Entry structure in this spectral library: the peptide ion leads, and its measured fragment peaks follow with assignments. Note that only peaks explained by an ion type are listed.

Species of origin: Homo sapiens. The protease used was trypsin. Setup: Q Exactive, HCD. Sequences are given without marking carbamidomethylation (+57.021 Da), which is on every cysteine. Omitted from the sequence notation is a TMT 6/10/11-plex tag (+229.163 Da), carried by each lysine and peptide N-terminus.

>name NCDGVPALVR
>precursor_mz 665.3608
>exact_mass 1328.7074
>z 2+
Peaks
1. 141.102; 6 = internal PA-CO
2. 158.093; 14 = y1-NH3+
3. 169.097; 25 = internal PA
4. 175.119; 66 = y1+
5. 230.170; 100 = whole tag
6. 257.161; 6 = y2-NH3+
7. 274.187; 5 = y2+
8. 282.181; 23 = internal PAL
9. 344.213; 8 = b1+
10. 370.246; 6 = y3-NH3+
11. 381.250; 8 = internal VPAL
12. 538.335; 17 = y5-NH3+
13. 555.362; 19 = y5+
14. 619.270; 41 = b3+
15. 656.847; 15 = p-NH3++
16. 676.292; 31 = b4+
17. 711.450; 86 = y7+
18. 747.370; 32 = a5+
19. 775.360; 74 = b5+
20. 826.474; 4 = y8+
21. 943.452; 35 = b7+
22. 986.506; 6 = y9+
23. 1056.534; 14 = b8+
Chance of being right: 0.99

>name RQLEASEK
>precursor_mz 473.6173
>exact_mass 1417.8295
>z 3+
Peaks
1. 193.640; 13 = b1++
2. 230.170; 100 = whole tag
3. 249.155; 12 = b2-NH3++
4. 257.668; 16 = b2++
5. 376.276; 68 = y1+
6. 378.732; 41 = b4++
7. 386.272; 17 = b1+
8. 497.304; 63 = b2-NH3+
9. 505.319; 27 = y2+
10. 508.290; 13 = y7-H2O++
11. 522.287; 18 = b7++
12. 592.351; 58 = y3+
13. 610.387; 35 = b3-NH3+
14. 663.387; 41 = y4+
15. 739.430; 33 = b4-NH3+
16. 756.458; 12 = b4+
17. 792.439; 21 = y5+
Chance of being right: 0.99

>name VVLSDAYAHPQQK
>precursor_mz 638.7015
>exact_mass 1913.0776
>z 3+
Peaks
1. 136.076; 43 = immonium Y
2. 226.119; 11 = internal PQ
3. 230.170; 100 = whole tag
4. 301.244; 12 = a1+
5. 329.239; 25 = b1+
6. 356.713; 9 = y4-NH3++
7. 365.226; 13 = y4++
8. 376.276; 47 = y1+
9. 428.308; 26 = b2+
10. 487.308; 9 = y2-NH3+
11. 504.335; 42 = y2+
12. 541.391; 17 = b3+
13. 615.367; 12 = y3-NH3+
14. 632.393; 24 = y3+
15. 729.446; 95 = y4+
16. 743.450; 60 = b5+
17. 814.488; 59 = b6+
18. 949.556; 11 = a7+
19. 977.551; 43 = b7+
20. 1048.587; 38 = b8+
Chance of being right: 0.99